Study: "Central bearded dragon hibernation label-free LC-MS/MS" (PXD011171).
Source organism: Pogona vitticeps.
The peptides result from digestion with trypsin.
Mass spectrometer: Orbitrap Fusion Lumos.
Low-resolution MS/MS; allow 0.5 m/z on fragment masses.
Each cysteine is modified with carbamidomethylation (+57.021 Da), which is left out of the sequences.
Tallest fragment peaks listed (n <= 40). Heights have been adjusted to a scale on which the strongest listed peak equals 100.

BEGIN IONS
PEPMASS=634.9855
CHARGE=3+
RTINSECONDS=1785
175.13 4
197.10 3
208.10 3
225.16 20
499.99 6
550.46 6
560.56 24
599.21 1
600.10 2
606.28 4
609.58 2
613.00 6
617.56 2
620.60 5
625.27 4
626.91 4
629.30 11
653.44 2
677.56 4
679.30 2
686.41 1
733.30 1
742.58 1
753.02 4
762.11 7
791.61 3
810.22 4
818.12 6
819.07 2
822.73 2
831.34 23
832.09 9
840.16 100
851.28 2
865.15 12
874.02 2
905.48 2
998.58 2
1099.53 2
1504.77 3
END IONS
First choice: SHPVEEPERRSPTPER (0.99)
Modifications: none
Molecular formula: C79H127N27O28
Monoisotopic mass: 1901.9344 Da
Error: +0.1 ppm
Share of listed intensity explained: 76%
Bonds covered: 7 of 15
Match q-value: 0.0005
Protein match: Titin (TTN, A0ABM5EUM0)
Organism: Pogona vitticeps
Neutral mass: 1901.935 Da
Peak labels:
* 175.13 = y1
* 686.41 = y6
* 998.58 = y8
* 499.99 = y8++
* 613.00 = y10++
* 677.56 = y11++
* 840.16 = y14++
* 560.56 = y14+++
* 606.28 = y15+++
* 225.16 = b2
* 550.46 = b5
* 679.30 = b6
* 905.48 = b8
* 865.15 = b15++
* 197.10 = a2
* 831.34 = y14-H2O++ or y14-NH3++
* 629.30 = precursor-H2O+++